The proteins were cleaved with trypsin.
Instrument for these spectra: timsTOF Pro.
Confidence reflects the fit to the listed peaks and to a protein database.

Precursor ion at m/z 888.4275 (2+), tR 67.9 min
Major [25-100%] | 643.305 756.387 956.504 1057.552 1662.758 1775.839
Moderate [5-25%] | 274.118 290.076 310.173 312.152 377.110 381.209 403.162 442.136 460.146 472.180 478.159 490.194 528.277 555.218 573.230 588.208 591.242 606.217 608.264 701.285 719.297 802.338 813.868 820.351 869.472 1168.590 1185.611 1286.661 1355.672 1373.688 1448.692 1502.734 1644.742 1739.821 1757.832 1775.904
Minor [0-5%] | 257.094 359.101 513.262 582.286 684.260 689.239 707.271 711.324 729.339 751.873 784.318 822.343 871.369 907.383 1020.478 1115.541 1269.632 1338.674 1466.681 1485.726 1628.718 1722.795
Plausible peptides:
- IC(+57.02)ESTQTSIIDFAYK, probability 0.99
Elemental formula: C78H122N18O27S
Share of listed intensity explained: 79%
From protein: Complement C3-like (LOC116058019, A0A8C9YVH1)
Order not fixed by the main ion series: Y14-K15
Fragment annotation:
- 310.173: y(2)
- 381.209: y(3)
- 528.277: y(4)
- 643.305: y(5)
- 756.387: y(6)
- 869.472: y(7)
- 956.504: y(8)
- 1057.552: y(9)
- 1185.611: y(10)
- 1286.661: y(11)
- 1373.688: y(12)
- 1502.734: y(13)
- 751.873: y(13) 2+
- 1662.758: y(14)
- 274.118: b(2)
- 403.162: b(3)
- 490.194: b(4)
- 591.242: b(5)
- 719.297: b(6)
- 820.351: b(7)
- 907.383: b(8)
- 1020.478: b(9)
- 1466.681: b(13)
- 1168.590: y(10)-NH3
- 1269.632: y(11)-NH3
- 1355.672: y(12)-H2O
- 1485.726: y(13)-NH3
- 1644.742: y(14)-H2O
- 472.180: b(4)-H2O
- 573.230: b(5)-H2O
- 701.285: b(6)-H2O
- 802.338: b(7)-H2O
- 1115.541: b(10)-H2O
- 1448.692: b(13)-H2O
- 1775.839: prec
- 359.101: int. C(+57.02)ES-H2O
- 377.110: int. C(+57.02)ES
- 478.159: int. C(+57.02)EST